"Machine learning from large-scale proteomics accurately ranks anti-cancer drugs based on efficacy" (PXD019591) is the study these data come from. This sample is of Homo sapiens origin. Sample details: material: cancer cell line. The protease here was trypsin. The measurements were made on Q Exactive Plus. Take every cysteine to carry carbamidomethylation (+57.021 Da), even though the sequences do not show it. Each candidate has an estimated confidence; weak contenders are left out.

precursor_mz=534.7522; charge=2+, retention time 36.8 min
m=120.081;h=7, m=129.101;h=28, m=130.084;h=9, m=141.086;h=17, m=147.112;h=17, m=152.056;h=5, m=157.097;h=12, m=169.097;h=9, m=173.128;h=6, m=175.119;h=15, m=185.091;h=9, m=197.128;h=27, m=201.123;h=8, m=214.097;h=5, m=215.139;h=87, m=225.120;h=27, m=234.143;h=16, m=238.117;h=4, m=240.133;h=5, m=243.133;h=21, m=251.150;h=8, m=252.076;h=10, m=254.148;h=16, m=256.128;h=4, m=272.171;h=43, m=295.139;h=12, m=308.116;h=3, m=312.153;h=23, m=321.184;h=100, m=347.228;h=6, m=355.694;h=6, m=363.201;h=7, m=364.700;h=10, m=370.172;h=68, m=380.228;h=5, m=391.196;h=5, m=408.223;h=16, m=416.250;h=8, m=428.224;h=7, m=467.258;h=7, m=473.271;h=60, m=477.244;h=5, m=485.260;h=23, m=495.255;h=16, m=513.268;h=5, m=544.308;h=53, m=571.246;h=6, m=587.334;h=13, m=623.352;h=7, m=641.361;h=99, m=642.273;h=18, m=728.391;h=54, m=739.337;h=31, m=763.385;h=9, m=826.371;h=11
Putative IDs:
- ELSPAGS(ph)ISK (confident, 98%)
Mods: phosphorylation on S7; Chemical formula: C42H74N11O19P; Intensity explained: 71%; Bonds covered: 6 of 9; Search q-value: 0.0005; From protein: Poly(A)-specific ribonuclease PARN (PARN, O95453); Neutral mass: 1067.490 Da
Annotated peaks: y1 +K at 147.112; y2 +S at 234.143; y3 +I at 347.228; y5 +GS(ph) at 571.246; y7 +PA at 739.337; y7++ at 370.172; y8 +S at 826.371; b2 +EL at 243.133; y1-H2O at 129.101; y1-NH3 at 130.084; y4-H3PO4 at 416.250; y5-H3PO4 at 473.271; y6-H3PO4 at 544.308; y7-H3PO4 at 641.361; y7-H3PO4++ at 321.184; y8-H3PO4 at 728.391; y8-H3PO4++ at 364.700; b2-H2O at 225.120; b3-H2O at 312.153; a2 at 215.139; internal SP-CO at 157.097; internal PA at 169.097; internal LS-CO at 173.128; internal SP at 185.091; internal LS at 201.123; internal SPA-H2O at 238.117; internal SPA at 256.128